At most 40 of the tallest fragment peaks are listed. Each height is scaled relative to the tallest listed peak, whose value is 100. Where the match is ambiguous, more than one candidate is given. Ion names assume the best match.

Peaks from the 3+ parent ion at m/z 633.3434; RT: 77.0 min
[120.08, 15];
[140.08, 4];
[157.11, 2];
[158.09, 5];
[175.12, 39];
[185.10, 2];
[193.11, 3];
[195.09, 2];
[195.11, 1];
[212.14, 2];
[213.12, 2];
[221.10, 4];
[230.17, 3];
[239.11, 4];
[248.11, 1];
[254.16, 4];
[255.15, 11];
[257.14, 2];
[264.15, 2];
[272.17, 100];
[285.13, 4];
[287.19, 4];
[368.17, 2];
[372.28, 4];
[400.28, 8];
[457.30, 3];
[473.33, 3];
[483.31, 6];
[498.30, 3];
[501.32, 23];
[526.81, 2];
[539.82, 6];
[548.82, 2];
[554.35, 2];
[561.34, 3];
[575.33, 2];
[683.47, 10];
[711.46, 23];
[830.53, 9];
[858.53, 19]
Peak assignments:
| m/z | ion |
|---|---|
| 175.12 | y1 |
| 272.17 | y2 |
| 287.19 | b1 |
| 400.28 | b2 |
| 501.32 | b3 |
| 711.46 | b5 |
| 858.53 | b6 |
| 498.30 | b7++ |
| 548.82 | b8++ |
| 157.11 | y1-H2O |
| 158.09 | y1-NH3 |
| 254.16 | y2-H2O |
| 255.15 | y2-NH3 |
| 483.31 | b3-H2O |
| 539.82 | b8-H2O++ |
| 575.33 | b9-H2O++ |
| 372.28 | a2 |
| 473.33 | a3 |
| 683.47 | a5 |
| 830.53 | a6 |
| 221.10 | int(HT-H2O) |
| 239.11 | int(HT) |
| 257.14 | int(FH-CO) |
| 285.13 | int(FH) |
| 120.08 | imm(F) |
| 230.17 | cleaved tag |
Candidates:
#1 [TMT6plex]-GLTPLFHTAMVGGDPR (confidence 99%)
Theoretical neutral mass: 1897.0083 Da
Mass error: +0.0 ppm
Backbone bonds with an ion: 9 of 15
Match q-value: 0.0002
Organism: Mus musculus

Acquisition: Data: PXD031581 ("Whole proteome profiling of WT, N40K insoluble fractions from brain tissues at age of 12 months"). The biological source of the sample is Mus musculus. The sample: run type: fraction series; material: hippocampus; time: 12 months of age; extract: RIPA-insoluble fraction (8 M urea, 2% SDS); tmt mix: wild type and N40K transgenic; fraction: 30. Protein digestion was performed with trypsin. Mass spectrometer: Q Exactive HF. Fragmentation method: HCD.